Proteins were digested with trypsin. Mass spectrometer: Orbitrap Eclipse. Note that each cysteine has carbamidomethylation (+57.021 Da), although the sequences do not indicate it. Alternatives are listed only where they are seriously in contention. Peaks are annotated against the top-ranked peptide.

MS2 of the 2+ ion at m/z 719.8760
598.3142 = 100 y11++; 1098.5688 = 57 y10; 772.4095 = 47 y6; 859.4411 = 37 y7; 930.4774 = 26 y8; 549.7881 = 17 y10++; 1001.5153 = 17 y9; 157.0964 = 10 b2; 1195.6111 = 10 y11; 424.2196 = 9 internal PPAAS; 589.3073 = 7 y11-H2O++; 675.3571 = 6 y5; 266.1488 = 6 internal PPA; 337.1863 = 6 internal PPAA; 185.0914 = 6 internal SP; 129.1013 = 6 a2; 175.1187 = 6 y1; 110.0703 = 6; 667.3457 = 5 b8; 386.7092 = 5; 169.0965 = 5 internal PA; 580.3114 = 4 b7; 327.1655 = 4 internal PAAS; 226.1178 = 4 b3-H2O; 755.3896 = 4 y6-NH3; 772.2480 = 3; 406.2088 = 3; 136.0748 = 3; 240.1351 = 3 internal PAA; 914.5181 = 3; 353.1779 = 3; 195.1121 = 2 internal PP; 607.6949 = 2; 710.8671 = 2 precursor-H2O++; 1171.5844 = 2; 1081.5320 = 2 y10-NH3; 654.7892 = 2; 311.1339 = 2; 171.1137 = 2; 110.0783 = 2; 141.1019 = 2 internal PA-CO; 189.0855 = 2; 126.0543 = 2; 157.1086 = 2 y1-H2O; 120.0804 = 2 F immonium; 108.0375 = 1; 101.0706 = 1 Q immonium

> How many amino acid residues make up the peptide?
Residue count: 14.

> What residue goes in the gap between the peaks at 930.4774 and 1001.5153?
The difference is 71.0379, which corresponds to alanine (A), residue mass 71.0371.

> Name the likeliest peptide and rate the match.
GVSPPAASPPFQQR
How sure: 0.99

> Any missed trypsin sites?
No, none.

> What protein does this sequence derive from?
Uncharacterized protein (TGME49_217000, A0A125YLH8), residues 288 to 301.